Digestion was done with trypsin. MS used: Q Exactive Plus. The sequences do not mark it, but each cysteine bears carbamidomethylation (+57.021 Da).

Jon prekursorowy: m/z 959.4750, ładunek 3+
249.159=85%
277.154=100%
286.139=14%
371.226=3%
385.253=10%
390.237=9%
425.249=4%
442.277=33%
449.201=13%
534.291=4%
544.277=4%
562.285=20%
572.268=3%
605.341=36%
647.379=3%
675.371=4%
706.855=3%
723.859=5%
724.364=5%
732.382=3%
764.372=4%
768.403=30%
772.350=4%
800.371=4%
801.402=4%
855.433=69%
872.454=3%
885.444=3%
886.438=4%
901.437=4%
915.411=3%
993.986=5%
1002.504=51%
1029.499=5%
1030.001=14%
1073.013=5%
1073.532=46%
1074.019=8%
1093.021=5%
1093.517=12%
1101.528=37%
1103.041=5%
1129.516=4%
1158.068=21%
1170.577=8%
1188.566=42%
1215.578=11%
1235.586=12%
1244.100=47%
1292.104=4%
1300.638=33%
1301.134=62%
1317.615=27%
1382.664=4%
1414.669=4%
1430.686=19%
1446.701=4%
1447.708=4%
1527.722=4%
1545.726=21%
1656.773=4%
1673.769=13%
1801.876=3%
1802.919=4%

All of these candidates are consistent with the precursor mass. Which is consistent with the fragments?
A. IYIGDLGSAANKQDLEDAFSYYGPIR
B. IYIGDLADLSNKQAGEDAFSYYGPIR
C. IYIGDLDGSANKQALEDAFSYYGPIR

The answer is IYIGDLGSAANKQDLEDAFSYYGPIR, option A.

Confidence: high
Fragment assignments:
- 249.159: a2
- 277.154: b2
- 286.139: IGD internal
- 385.253: y3
- 390.237: b3
- 425.249: y4-NH3
- 442.277: y4
- 449.201: YIGD internal
- 534.291: a5
- 544.277: b5-H2O
- 562.285: b5
- 605.341: y5
- 647.379: a6
- 675.371: b6
- 706.855: y12-H2O²⁺
- 723.859: b14²⁺
- 724.364: b14²⁺ isotope
- 732.382: b7
- 768.403: y6
- 801.402: b8-H2O
- 855.433: y7
- 872.454: b9-H2O
- 901.437: y15²⁺
- 993.986: y17²⁺
- 1002.504: y8
- 1029.499: y18²⁺
- 1073.013: y19²⁺
- 1073.532: y9
- 1093.021: y20-NH3²⁺
- 1093.517: y20-NH3²⁺ isotope
- 1101.528: y20²⁺
- 1158.068: y21²⁺
- 1188.566: y10
- 1215.578: y22²⁺
- 1235.586: y23-NH3²⁺
- 1244.100: y23²⁺
- 1292.104: y24-NH3²⁺
- 1300.638: y24²⁺
- 1301.134: y24²⁺ isotope
- 1317.615: y11
- 1430.686: y12
- 1446.701: b14
- 1447.708: b14 isotope
- 1527.722: y13-H2O
- 1545.726: y13
- 1656.773: y14-NH3
- 1673.769: y14
- 1801.876: y15